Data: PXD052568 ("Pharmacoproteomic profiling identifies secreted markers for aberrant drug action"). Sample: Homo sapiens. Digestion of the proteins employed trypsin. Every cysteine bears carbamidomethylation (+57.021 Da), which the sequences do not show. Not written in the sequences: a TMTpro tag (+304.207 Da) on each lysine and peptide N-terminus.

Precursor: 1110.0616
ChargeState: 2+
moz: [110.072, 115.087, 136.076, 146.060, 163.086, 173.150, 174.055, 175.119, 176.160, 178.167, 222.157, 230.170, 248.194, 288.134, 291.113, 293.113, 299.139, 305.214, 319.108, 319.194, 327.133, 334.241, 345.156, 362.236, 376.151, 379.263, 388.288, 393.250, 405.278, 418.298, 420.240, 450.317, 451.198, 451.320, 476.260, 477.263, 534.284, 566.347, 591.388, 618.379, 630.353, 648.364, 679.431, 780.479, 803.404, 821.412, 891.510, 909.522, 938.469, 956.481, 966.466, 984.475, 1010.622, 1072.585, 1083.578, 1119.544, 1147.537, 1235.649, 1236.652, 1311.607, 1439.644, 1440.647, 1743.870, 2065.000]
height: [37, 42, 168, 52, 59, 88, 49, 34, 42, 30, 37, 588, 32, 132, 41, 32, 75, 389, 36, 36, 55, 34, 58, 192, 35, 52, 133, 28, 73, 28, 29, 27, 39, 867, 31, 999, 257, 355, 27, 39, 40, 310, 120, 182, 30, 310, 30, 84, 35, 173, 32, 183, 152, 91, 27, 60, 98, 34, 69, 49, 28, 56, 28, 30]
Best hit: GDGPW[Trp->Kynurenin]YYYETIDK (90%)
Modifications: oxidation to kynurenine on W5
Monoisotopic mass: 2218.1079 Da
Error: +0.3 ppm
Intensity explained: 67%
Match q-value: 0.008
Species: Homo sapiens
Precursor neutral mass: 2218.109 Da
Explained peaks:
* 477.263 = b2
* 451.320 = y1
* 305.214 = cleaved tag
* 566.347 = y2
* 821.412 = b5
* 534.284 = b3
* 362.236 = b1
* 984.475 = b6
* 780.479 = y4
* 956.481 = a6
* 136.076 = immonium Y
* 288.134 = internal PW[Trp->Kynurenin]
* 679.431 = y3
* 1147.537 = b7
* 1072.585 = y6
* 909.522 = y5
* 299.139 = internal YY-CO
* 1119.544 = a7
* 345.156 = internal GPW[Trp->Kynurenin]
* 327.133 = internal YY
* 451.198 = internal PW[Trp->Kynurenin]Y
* 334.241 = a1
* 1235.649 = y7
* 293.113 = internal YE
* 966.466 = b6-H2O
* 803.404 = b5-H2O
* 891.510 = y5-H2O
* 1439.644 = b9